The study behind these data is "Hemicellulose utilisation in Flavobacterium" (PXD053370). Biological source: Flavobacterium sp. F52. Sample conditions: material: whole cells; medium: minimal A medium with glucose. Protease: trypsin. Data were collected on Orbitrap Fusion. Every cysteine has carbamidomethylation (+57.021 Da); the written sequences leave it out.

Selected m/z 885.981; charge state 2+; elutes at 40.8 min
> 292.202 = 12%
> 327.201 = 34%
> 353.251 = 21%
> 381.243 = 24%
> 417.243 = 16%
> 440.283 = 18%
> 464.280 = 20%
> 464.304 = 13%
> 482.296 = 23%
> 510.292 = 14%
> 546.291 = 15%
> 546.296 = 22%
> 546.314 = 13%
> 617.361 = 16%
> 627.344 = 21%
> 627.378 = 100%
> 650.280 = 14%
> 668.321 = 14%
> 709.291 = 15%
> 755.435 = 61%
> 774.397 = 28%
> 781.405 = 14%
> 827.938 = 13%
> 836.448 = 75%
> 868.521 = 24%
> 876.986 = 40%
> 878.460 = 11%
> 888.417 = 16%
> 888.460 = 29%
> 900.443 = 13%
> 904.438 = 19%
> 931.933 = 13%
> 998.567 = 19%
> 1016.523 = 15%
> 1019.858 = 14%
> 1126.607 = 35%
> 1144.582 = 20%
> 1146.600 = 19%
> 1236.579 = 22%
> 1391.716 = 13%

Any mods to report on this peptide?
None.

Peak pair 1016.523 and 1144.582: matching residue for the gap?
Gap: 128.059 | Match: glutamine (Q) | Residue mass: 128.059

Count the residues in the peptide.
15 residues long.

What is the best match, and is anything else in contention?
VPIATYEELQPLIER (almost certain)

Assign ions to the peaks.
292.202,b_3-H2O
353.251,a_4
381.243,b_4
417.243,y_3
464.280,b_5-H2O
482.296,b_5
546.291,internal-PIATY
627.344,b_6-H2O
627.378,y_5
755.435,y_6
774.397,b_7
827.938,y_14-NH3++
836.448,y_14++
868.521,y_7
1016.523,b_9
1126.607,y_9
1144.582,b_10

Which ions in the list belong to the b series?
b4, b5, b7, b9 and b10.

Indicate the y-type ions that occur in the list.
y3, y5, y6, y7, y9 and y14.

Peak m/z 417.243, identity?
At m/z 417.243 the ion is y_3, which denotes the last 3 residues (IER), charge 1+.